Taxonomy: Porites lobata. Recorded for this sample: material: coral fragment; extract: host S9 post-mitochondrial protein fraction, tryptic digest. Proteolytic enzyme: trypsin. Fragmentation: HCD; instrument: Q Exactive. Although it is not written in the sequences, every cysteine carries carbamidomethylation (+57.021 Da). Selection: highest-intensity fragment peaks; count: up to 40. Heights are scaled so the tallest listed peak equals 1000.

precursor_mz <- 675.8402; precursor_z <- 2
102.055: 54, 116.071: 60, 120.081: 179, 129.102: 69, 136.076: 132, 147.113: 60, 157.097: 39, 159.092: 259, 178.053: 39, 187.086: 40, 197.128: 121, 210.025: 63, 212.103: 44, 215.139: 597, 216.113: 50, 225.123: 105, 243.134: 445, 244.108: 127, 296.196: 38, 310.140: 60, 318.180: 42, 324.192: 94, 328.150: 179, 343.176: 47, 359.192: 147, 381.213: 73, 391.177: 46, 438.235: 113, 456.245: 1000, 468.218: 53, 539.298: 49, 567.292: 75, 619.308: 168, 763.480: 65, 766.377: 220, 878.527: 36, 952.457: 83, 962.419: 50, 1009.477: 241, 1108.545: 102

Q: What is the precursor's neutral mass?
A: The value is 1349.666 Da, the product of (m/z − 1.00728) and 2.

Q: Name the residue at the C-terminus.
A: Lysine [K].

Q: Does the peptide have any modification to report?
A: No modification to report.

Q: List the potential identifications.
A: ELVGWFYPPDK
Probability: 99%

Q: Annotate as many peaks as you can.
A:
ion	m/z
y1	147.113
y3	359.192
y4	456.245
y5	619.308
y6	766.377
y7	952.457
y8	1009.477
y9	1108.545
b2	243.134
y1-H2O	129.102
y4-H2O	438.235
y7-NH3++	468.218
b2-H2O	225.123
b3-H2O	324.192
b4-H2O	381.213
b5-H2O	567.292
a1	102.055
a2	215.139
VG internal	157.097
GW-CO internal	216.113
GW internal	244.108
PPD internal	310.140
VGW internal	343.176
GWF internal	391.177
immonium F	120.081
immonium Y	136.076
immonium W	159.092

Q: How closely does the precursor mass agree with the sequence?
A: A theoretical m/z of 675.8401 puts the error at +0.2 ppm.

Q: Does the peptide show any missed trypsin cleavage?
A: The peptide contains none.